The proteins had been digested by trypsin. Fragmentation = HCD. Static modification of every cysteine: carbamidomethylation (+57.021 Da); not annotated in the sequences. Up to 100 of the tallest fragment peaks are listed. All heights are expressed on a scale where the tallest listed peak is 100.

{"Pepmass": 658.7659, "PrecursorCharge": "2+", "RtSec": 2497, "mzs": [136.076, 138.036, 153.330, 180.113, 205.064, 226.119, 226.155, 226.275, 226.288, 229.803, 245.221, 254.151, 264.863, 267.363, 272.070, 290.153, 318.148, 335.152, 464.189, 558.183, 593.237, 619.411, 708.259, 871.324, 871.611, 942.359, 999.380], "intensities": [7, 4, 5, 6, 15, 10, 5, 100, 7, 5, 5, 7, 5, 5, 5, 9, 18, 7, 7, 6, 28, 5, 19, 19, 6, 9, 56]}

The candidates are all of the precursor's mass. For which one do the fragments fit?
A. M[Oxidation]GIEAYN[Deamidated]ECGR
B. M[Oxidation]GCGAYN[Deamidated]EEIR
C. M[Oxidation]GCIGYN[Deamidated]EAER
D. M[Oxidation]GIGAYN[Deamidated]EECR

D

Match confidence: very strong
Ion assignments:
y2: 335.152
y3: 464.189
y4: 593.237
y5: 708.259
y6: 871.324
y7: 942.359
y8: 999.380
b2: 205.064
b3: 318.148
b3-CH4SO: 254.151
a3: 290.153
immonium Y: 136.076